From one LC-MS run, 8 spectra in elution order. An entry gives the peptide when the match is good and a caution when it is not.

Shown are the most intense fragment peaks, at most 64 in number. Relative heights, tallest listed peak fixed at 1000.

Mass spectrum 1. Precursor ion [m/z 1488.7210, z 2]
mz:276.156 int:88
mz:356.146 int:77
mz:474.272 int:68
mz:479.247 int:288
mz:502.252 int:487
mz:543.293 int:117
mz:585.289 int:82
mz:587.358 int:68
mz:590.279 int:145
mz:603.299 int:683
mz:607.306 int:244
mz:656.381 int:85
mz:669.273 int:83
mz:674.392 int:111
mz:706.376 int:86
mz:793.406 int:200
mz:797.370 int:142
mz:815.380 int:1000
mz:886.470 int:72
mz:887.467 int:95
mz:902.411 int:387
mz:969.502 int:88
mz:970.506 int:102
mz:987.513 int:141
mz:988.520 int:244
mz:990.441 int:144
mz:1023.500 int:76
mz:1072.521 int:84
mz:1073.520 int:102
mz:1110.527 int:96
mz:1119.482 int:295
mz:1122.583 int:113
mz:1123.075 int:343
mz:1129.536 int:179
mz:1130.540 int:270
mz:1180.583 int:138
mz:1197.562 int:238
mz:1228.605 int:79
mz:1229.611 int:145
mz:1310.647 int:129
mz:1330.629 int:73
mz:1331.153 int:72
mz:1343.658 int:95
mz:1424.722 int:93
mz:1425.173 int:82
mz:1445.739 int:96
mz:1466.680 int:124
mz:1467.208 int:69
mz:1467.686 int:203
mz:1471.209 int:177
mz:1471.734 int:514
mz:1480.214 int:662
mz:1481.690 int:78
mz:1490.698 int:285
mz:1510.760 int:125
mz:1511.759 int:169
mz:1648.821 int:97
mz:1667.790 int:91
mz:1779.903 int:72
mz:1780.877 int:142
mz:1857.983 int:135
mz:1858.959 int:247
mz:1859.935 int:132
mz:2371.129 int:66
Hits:
1. STQTAEDKEEPLHSIISSTESVQGSTSK [strong]
Interpreted peaks: [(356.146, "internal-EEP"), (479.247, "y5"), (590.279, "y6-NH3"), (607.306, "y6"), (706.376, "y7"), (793.406, "y8"), (990.441, "b9"), (1023.500, "y10"), (1110.527, "y11"), (1119.482, "b10"), (1122.583, "y21++"), (1197.562, "y12"), (1310.647, "y13"), (1466.680, "b13"), (1467.686, "b13 isotope"), (1480.214, "precursor-NH3++"), (1510.760, "y15"), (1511.759, "y15 isotope")]

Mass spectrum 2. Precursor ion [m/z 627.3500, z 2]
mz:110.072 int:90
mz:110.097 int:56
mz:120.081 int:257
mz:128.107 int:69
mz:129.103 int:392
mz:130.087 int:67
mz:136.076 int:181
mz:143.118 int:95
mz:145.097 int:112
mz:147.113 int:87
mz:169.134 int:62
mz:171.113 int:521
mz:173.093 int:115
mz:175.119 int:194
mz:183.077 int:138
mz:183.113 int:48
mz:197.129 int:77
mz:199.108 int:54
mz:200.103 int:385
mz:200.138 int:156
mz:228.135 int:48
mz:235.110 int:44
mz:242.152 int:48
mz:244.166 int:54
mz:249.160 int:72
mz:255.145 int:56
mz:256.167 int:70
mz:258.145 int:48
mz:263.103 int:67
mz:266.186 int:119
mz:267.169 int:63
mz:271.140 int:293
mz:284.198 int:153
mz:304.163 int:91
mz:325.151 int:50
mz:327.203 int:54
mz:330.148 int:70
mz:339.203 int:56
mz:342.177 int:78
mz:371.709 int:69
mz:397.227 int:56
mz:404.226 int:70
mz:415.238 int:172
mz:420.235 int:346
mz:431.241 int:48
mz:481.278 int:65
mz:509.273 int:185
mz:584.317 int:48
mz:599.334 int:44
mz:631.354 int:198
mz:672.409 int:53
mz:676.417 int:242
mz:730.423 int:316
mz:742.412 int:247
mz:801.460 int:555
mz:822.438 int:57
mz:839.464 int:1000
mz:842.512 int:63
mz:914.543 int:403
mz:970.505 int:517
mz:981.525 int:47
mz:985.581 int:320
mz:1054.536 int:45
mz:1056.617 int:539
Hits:
1. [+42.0106]-LKMPPVLEER [moderate]
Interpreted peaks: [(128.107, "a1"), (175.119, "y1"), (266.186, "b2-H2O"), (267.169, "b2-NH3"), (284.198, "b2"), (304.163, "y2"), (371.709, "y6++"), (397.227, "b3-H2O"), (415.238, "b3"), (420.235, "y7++"), (742.412, "y6"), (822.438, "y7-NH3"), (839.464, "y7"), (970.505, "y8")]

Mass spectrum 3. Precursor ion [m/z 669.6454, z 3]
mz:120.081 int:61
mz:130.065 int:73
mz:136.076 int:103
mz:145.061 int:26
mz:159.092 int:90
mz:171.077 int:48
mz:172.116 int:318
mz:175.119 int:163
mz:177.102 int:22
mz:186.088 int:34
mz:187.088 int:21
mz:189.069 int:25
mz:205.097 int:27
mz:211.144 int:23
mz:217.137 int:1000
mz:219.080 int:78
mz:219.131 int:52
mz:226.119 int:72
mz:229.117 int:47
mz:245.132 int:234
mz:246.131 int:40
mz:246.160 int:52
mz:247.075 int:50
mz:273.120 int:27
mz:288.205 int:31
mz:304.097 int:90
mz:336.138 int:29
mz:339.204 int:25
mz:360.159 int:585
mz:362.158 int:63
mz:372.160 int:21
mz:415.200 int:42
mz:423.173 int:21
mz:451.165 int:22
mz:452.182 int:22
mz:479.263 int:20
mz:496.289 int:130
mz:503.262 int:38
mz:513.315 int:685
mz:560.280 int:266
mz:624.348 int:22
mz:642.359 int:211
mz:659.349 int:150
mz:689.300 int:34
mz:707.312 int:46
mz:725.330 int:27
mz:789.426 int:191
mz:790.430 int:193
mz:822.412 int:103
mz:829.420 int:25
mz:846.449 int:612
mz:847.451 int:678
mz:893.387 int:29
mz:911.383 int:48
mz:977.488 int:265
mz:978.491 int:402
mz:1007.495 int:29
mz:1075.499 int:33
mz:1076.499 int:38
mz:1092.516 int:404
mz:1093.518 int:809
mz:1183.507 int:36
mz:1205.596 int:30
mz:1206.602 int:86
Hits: not identified

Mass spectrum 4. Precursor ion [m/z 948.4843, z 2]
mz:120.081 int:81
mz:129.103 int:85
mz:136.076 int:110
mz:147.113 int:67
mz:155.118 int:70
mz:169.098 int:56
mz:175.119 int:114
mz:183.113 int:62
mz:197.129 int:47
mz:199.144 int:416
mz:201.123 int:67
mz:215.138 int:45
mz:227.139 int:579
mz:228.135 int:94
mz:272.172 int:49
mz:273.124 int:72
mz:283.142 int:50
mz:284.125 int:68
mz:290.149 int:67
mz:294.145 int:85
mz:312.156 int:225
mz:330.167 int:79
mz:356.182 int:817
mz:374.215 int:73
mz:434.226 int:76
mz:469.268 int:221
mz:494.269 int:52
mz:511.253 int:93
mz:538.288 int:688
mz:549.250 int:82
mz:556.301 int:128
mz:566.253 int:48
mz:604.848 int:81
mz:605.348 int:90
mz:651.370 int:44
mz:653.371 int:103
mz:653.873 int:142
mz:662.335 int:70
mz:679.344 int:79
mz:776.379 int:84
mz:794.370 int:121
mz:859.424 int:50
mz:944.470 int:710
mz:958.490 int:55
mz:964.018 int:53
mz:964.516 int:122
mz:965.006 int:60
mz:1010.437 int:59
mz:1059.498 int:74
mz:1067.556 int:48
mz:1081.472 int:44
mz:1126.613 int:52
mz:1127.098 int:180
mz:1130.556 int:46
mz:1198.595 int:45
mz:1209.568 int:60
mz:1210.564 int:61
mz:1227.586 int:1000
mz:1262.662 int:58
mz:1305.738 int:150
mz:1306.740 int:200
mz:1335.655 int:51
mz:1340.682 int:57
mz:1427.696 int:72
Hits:
1. [+26.0157]-TVELSIPADPANLDSEAK [strong]
Interpreted peaks: [(129.103, "y1-H2O"), (147.113, "y1"), (169.098, "internal-PA"), (199.144, "a2"), (201.123, "y2-NH3"), (227.139, "b2"), (228.135, "internal-NL"), (283.142, "internal-PAN"), (284.125, "internal-PAD"), (330.167, "y3-NH3"), (356.182, "b3"), (434.226, "y4"), (469.268, "b4"), (511.253, "internal-PANLD"), (538.288, "b5-H2O"), (549.250, "y5"), (556.301, "b5"), (651.370, "b6-H2O"), (662.335, "y6"), (776.379, "y7"), (944.470, "y9"), (1059.498, "y10"), (1209.568, "y12-H2O"), (1210.564, "y12-NH3"), (1227.586, "y12"), (1340.682, "y13"), (1427.696, "y14")]

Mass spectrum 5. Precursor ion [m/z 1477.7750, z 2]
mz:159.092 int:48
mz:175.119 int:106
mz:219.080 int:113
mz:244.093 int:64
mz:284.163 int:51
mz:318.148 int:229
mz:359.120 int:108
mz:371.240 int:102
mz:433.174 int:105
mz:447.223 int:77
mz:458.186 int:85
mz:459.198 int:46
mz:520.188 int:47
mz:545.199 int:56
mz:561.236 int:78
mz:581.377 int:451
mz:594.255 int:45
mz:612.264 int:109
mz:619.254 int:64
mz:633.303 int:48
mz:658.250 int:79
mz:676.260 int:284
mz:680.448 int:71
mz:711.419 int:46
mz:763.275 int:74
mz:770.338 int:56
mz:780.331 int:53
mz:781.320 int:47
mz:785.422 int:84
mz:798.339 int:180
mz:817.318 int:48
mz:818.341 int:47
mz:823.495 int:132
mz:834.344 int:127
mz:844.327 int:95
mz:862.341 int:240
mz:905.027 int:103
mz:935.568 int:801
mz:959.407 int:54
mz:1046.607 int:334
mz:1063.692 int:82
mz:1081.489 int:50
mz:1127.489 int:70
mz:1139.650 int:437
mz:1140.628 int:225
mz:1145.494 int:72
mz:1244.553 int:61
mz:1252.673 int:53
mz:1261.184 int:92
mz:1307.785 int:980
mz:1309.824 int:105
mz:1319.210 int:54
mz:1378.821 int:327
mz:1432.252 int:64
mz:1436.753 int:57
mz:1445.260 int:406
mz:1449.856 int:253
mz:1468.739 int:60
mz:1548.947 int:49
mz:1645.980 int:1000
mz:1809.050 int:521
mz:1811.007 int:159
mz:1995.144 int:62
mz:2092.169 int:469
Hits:
1. M[+15.9949]AVDQDWPSVYPVAAPFKPSAVPLPVR via the M+1 peak [very strong]
Interpreted peaks: [(159.092, "imm W"), (175.119, "y1"), (219.080, "b2"), (244.093, "internal-DQ"), (284.163, "internal-PSV"), (318.148, "b3"), (359.120, "internal-DQD"), (371.240, "y3"), (433.174, "b4"), (447.223, "internal-PSVY"), (458.186, "internal-VDQD"), (545.199, "internal-DQDW"), (561.236, "b5"), (581.377, "y5"), (612.264, "b6-CH4SO"), (658.250, "b6-H2O"), (676.260, "b6"), (680.448, "y6"), (798.339, "b7-CH4SO"), (823.495, "y16++"), (834.344, "a7"), (844.327, "b7-H2O"), (862.341, "b7"), (905.027, "y17++"), (935.568, "y9"), (1046.607, "y20++"), (1081.489, "b10-CH4SO"), (1127.489, "b10-H2O"), (1139.650, "y21++"), (1145.494, "b10"), (1244.553, "b11-CH4SO"), (1252.673, "y23-NH3++"), (1261.184, "y23++"), (1307.785, "y12"), (1378.821, "y13"), (1449.856, "y14"), (1645.980, "y16"), (1809.050, "y17"), (1995.144, "y19")]

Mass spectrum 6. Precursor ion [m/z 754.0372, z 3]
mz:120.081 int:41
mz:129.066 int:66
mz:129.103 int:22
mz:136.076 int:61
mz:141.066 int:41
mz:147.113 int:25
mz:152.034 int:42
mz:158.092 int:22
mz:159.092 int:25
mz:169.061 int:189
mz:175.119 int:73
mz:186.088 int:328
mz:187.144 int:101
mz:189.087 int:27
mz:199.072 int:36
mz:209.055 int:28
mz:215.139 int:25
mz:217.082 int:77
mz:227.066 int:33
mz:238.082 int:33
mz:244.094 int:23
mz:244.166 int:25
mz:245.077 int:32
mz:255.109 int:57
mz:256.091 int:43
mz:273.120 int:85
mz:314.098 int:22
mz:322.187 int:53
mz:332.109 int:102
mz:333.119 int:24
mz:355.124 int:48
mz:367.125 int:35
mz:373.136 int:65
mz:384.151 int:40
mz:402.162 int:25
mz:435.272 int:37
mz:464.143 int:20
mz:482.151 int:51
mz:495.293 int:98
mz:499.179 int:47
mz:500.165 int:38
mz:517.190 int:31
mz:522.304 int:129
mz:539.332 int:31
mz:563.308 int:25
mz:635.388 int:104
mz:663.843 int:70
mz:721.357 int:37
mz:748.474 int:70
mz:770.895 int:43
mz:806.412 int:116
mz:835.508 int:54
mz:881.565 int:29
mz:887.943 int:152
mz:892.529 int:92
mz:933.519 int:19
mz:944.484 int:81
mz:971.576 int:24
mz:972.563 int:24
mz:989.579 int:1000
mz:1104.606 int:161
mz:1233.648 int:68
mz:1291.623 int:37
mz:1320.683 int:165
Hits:
1. [+42.0106]-DSQLYAVDYETLTRPFSGR [moderate]
Interpreted peaks: [(120.081, "imm F"), (136.076, "imm Y"), (158.092, "y1-NH3"), (175.119, "y1"), (217.082, "a2"), (227.066, "b2-H2O"), (245.077, "b2"), (355.124, "b3-H2O"), (373.136, "b3"), (663.843, "y11++"), (721.357, "y12++"), (770.895, "y13++"), (806.412, "y14++"), (887.943, "y15++"), (933.519, "y8"), (944.484, "y16++")]

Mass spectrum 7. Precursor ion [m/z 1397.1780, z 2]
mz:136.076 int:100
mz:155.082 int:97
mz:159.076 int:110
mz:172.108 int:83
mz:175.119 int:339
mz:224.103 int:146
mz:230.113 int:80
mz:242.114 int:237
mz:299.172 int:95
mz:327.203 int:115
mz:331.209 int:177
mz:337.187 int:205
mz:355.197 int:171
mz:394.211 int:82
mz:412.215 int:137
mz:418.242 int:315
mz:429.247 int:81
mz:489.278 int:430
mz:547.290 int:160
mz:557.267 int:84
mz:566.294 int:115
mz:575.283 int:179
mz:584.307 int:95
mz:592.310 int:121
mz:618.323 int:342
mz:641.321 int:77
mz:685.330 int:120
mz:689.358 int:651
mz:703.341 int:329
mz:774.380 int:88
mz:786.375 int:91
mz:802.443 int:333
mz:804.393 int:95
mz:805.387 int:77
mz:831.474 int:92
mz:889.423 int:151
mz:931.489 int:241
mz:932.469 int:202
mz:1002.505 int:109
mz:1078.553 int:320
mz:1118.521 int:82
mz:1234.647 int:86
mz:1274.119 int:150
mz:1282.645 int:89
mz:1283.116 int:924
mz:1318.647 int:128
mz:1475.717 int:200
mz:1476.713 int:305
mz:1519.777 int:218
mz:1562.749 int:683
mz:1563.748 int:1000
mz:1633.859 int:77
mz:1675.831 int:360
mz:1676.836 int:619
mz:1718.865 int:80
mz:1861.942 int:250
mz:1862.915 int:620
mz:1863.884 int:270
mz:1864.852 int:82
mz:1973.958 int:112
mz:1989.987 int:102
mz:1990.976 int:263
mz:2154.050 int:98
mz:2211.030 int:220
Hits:
1. SAAPGSLGYQWLSD[-18.0106]GSGVFEIAEASGVR [weak]
2. SAAPGSLGYQWLSDGS[-18.0106]GVFEIAEASGVR [weak]
These differ only in where the modification sits.
Interpreted peaks, assuming the first: [(136.076, "imm Y"), (155.082, "internal-PG"), (159.076, "b2"), (175.119, "y1"), (224.103, "internal-PGS-H2O"), (230.113, "b3"), (242.114, "internal-PGS"), (331.209, "y3"), (355.197, "internal-PGSL"), (418.242, "y4"), (489.278, "y5"), (566.294, "b7-H2O"), (575.283, "internal-PGSLGY"), (584.307, "b7"), (618.323, "y6"), (641.321, "b8"), (689.358, "y7"), (786.375, "b9-H2O"), (802.443, "y8"), (804.393, "b9"), (931.489, "y9"), (1078.553, "y10"), (1118.521, "b11"), (1234.647, "y12"), (1274.119, "y25-NH3++"), (1318.647, "b13"), (1475.717, "y15"), (1476.713, "y15 isotope"), (1562.749, "y16"), (1563.748, "y16 isotope"), (1675.831, "y17"), (1676.836, "y17 isotope"), (1989.987, "y19")]

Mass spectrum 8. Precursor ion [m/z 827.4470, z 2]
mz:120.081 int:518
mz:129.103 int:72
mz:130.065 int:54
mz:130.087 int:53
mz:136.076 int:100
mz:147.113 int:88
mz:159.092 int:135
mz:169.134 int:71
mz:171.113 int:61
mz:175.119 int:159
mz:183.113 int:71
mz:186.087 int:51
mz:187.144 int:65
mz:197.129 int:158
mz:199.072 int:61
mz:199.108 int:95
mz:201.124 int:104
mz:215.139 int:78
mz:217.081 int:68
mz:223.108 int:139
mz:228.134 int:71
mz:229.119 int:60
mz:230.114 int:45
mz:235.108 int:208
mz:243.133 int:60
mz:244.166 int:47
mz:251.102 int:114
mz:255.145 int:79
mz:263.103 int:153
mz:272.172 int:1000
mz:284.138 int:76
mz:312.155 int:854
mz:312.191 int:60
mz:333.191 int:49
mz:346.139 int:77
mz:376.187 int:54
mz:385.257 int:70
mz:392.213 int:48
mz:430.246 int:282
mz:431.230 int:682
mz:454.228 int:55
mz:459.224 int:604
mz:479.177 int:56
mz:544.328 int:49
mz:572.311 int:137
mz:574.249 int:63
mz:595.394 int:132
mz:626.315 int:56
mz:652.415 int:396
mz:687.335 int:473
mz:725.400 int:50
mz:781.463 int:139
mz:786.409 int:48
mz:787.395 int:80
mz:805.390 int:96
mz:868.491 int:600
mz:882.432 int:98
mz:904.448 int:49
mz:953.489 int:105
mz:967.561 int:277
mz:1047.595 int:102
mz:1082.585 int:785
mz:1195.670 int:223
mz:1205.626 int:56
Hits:
1. [+26.0157]-IGDFIDVSEGPLIPR [strong]
Interpreted peaks: [(120.081, "imm F"), (169.134, "a2"), (175.119, "y1"), (197.129, "b2"), (199.072, "internal-SE-H2O"), (201.124, "internal-ID-CO"), (217.081, "internal-SE"), (229.119, "internal-ID"), (235.108, "internal-DF-CO"), (255.145, "y2-NH3"), (263.103, "internal-DF"), (272.172, "y2"), (312.155, "b3"), (376.187, "internal-DFI"), (385.257, "y3"), (431.230, "a4"), (459.224, "b4"), (572.311, "b5"), (595.394, "y5"), (652.415, "y6"), (687.335, "b6"), (781.463, "y7"), (786.409, "b7"), (868.491, "y8"), (967.561, "y9"), (1082.585, "y10"), (1195.670, "y11")]

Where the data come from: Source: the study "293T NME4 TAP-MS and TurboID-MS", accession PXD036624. This sample is of Homo sapiens origin. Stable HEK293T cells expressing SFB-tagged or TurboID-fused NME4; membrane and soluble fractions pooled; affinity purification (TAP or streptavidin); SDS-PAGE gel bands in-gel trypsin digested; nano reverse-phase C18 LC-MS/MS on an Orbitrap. Sample conditions: strain: HEK293T; material: cells; treatment: bait: NME4. Digestion was done with trypsin. Spectra from Q Exactive HF, fragmentation method HCD.